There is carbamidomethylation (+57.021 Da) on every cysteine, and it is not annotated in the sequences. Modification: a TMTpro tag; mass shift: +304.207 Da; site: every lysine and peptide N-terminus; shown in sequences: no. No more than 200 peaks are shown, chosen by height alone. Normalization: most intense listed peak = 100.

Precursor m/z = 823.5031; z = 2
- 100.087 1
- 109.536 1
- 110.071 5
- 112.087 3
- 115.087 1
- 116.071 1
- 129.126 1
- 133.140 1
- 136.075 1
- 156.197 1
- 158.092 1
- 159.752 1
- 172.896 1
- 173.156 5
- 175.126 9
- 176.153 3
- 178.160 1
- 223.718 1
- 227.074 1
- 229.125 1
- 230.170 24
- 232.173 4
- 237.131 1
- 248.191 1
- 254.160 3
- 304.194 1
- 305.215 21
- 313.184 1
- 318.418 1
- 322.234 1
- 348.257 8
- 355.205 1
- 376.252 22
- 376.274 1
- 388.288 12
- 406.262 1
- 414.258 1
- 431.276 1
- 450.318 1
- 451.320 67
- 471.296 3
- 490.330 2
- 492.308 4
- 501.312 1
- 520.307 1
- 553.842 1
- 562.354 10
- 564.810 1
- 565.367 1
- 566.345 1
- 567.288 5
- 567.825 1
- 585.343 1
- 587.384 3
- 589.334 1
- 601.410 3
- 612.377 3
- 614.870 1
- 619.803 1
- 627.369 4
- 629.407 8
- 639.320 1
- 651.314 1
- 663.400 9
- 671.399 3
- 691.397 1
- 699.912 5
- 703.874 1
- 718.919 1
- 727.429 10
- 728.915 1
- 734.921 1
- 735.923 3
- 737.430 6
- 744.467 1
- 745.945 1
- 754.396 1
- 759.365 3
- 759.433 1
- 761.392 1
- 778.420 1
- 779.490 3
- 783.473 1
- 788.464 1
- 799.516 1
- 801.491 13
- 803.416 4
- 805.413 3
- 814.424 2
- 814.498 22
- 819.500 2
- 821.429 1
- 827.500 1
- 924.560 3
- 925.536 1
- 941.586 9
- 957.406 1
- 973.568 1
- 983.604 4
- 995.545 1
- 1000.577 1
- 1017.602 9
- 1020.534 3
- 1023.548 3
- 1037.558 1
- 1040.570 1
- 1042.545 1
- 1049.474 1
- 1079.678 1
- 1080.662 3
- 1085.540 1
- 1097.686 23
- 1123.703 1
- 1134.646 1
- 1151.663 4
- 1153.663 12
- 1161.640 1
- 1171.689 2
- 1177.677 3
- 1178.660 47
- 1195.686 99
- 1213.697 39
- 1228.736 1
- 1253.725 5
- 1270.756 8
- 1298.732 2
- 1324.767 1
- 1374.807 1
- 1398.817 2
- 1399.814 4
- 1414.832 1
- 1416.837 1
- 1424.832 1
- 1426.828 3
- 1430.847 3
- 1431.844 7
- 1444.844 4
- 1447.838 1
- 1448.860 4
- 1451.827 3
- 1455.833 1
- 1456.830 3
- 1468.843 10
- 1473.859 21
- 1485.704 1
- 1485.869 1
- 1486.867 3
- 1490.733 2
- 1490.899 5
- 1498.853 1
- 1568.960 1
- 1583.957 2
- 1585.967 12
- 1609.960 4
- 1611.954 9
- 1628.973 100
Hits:
1) APRPTRPDK | 98%
Formula: C60[13C]14H126N18[15N]4O19
Error: -0.3 ppm
Bonds covered: 6 of 8
Organism: Homo sapiens
Observed mass: 1644.992 Da
What each peak is:
1195.686: b8
451.320: y1
1178.660: b8-17
376.252: b1
814.498: prec-18^2+
305.215: intact tag
801.491: y4-18
663.400: y3
1017.602: y6
629.407: b3
1270.756: y8
348.257: a1
1253.725: y8-17
567.288: internal PTRPD
492.308: b6^2+
983.604: b6
627.369: y8-17^2+
601.410: a3
612.377: b3-17
1080.662: b7
1177.677: b8-18
254.160: internal PR
112.087: immonium R-17
819.500: y4
799.516: a5
1000.577: y6-17
129.126: tag reporter
827.500: b5
133.140: tag reporter
566.345: y2
414.258: b5^2+

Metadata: The sample was taken from Homo sapiens. Sample details: strain: HepaRG. The sample was digested using trypsin.